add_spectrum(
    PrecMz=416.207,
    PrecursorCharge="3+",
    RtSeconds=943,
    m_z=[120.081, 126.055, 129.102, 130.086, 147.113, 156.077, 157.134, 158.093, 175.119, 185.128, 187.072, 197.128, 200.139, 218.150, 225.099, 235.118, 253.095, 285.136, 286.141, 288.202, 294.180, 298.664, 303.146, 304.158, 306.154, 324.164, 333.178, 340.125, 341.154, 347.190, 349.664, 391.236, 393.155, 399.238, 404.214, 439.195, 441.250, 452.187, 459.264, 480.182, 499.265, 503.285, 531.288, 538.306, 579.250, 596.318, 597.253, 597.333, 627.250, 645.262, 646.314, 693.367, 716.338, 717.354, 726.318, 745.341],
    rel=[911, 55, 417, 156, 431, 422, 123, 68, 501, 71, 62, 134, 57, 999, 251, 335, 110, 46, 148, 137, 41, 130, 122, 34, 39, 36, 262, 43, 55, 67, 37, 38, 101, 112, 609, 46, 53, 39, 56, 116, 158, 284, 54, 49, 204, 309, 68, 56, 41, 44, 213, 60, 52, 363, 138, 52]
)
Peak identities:
| m/z | ion |
|---|---|
| 218.150 | y2 |
| 120.081 | Imm-F |
| 404.214 | y4 |
| 147.113 | y1 |
| 129.102 | y1-H2O |
| 503.285 | y5 |
| 333.178 | y3 |
| 225.099 | internal-SH |
| 579.250 | b6-H2O |
| 130.086 | y1-NH3 |
| 286.141 | internal-VAD |
| 726.318 | b7-H2O |
| 253.095 | internal-HD |
| 597.253 | b6 |
| 187.072 | internal-AD |
| 200.139 | y2-H2O |
| 439.195 | b4 |
| 340.125 | internal-SHD |
| 306.154 | b3-H2O |
| 324.164 | b3 |
Likeliest peptide: VSHDGTFVADAK
Certainty: confident, 99%
Chemical formula: C54H83N15O19
Intensity explained: 55%
Cleavages seen: 8 of 11
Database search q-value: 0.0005
Protein match: Dipeptidyl-peptidase 5 (AFUA_2G09030, P0C959)
Protein positions: 582-593
Termini: one end was not made by the enzyme

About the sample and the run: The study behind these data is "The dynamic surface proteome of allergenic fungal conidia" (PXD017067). The study profiles surface-exposed and secreted proteins of allergenic fungal conidia by trypsin shaving, comparing the Aspergillus fumigatus surface proteome across growth temperatures and germination stages, and extends the comparison to Alternaria alternata, Penicillium rubens and Cladosporium herbarum. Sample details: material: resting conidia. Protease for the digest: trypsin. Analysis was carried out on Q Exactive.